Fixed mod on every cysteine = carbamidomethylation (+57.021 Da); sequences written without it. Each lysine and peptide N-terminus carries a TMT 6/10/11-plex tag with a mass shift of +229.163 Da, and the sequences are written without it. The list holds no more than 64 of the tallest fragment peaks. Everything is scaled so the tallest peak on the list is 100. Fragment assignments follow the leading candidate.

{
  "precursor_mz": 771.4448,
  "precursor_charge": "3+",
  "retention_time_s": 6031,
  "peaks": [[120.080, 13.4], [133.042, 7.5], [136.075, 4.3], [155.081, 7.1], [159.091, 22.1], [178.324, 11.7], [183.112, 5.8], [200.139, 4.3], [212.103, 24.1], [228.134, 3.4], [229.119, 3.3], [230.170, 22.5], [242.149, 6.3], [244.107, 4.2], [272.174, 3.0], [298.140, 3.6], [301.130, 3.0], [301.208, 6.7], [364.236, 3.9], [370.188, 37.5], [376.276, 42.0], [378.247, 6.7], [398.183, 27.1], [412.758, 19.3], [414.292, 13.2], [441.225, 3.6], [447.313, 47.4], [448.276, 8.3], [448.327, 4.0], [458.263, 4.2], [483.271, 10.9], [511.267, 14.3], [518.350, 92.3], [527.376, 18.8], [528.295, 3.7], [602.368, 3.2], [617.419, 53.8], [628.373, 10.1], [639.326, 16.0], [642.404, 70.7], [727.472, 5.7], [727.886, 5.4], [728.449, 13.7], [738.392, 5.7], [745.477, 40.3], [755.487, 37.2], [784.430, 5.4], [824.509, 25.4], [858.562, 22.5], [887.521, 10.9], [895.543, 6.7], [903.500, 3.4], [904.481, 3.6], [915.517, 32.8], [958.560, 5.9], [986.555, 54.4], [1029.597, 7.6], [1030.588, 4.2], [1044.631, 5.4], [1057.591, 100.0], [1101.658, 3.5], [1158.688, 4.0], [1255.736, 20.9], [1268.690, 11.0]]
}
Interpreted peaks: y1 376.276 | y2 447.313 | y3 518.350 | y4 617.419 | y5 745.477 | y6 858.562 | y8 1101.658 | y9 1158.688 | y10 1255.736 | y10^2 628.373 | b1 301.208 | b2 414.292 | b3 527.376 | b4 642.404 | b5 755.487 | b6 915.517 | b7 986.555 | b8 1057.591 | b11 1268.690 | y5-17 728.449 | a6 887.521 | a7 958.560 | a8 1029.597 | internal PG 155.081 | internal QV-28 200.139 | internal PGG 212.103 | internal QV 228.134 | internal LD 229.119 | internal LQ 242.149 | internal GW 244.107 | internal GGW 301.130 | internal PGGW 398.183 | internal PGGWL 511.267 | internal PGGWLQ 639.326 | imm C(cam) 133.042 | imm W 159.091 | tag ion 230.170
Peptide matches:
1) ALLDLCAAPGGWLQVAAK (prob. 99%)
PTMs: only the fixed ones
Calculated mass: 2311.3128 Da
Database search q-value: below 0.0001
Source protein: pre-rRNA 2'-O-ribose RNA methyltransferase FTSJ3 (FTSJ3, Q8IY81)
Protein positions: 47-64
Measured neutral mass: 2311.313 Da

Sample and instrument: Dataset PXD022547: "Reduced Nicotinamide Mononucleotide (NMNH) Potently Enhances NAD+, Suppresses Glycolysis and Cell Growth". Material from Homo sapiens was analysed. Recorded for this sample: material: cultured cells. The peptides result from digestion with trypsin. The peptide ions were fragmented by HCD; the mass spectrometer was Orbitrap Fusion Lumos.